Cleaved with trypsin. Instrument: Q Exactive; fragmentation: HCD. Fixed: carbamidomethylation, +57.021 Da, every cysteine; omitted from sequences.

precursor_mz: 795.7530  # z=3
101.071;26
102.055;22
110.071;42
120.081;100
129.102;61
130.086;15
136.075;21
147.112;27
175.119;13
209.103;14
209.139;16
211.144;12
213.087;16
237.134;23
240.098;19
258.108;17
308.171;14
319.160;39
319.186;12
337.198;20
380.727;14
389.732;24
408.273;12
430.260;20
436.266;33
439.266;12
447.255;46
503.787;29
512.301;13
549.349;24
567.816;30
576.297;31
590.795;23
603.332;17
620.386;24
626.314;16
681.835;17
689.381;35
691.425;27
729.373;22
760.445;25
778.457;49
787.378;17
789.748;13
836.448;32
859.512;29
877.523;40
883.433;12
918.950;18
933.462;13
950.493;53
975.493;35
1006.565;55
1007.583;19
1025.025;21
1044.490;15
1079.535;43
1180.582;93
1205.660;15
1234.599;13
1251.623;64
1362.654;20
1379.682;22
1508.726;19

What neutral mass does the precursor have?
In daltons, 2384.237, from (m/z − 1.00728) × 3.

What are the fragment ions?
y1 147.112
y3 319.160
y4 447.255
y5 576.297
y6 689.381
y7 836.448
y8 950.493
y9 1079.535
y10 1180.582
y10 2+ 590.795
y11 1251.623
y11 2+ 626.314
y12 1379.682
y13 1508.726
y16 2+ 883.433
y17 2+ 918.950
y18 2+ 975.493
y19 2+ 1025.025
y20 3+ 729.373
b3 337.198
b4 436.266
b5 549.349
b6 620.386
b7 691.425
b8 778.457
b8 2+ 389.732
b9 877.523
b9 2+ 439.266
b10 1006.565
b10 2+ 503.787
b11 2+ 567.816
b12 1205.660
b12 2+ 603.332
y1-H2O 129.102
y1-NH3 130.086
y8-NH3 933.462
y11-NH3 1234.599
y12-NH3 1362.654
y12-NH3 2+ 681.835
b3-H2O 319.186
b8-H2O 760.445
b8-H2O 2+ 380.727
b9-H2O 859.512
b9-H2O 2+ 430.260
a4 408.273
p-H2O 3+ 789.748
internal AH 209.103
internal HV-CO 209.139
internal HV 237.134
internal EQ-H2O 240.098
internal EQ 258.108
internal AHV 308.171
immonium Q 101.071
immonium E 102.055
immonium H 110.071
immonium F 120.081

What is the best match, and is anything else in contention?
KAHVLAASVEQATENFLEKGDK
Certainty: secure, 99%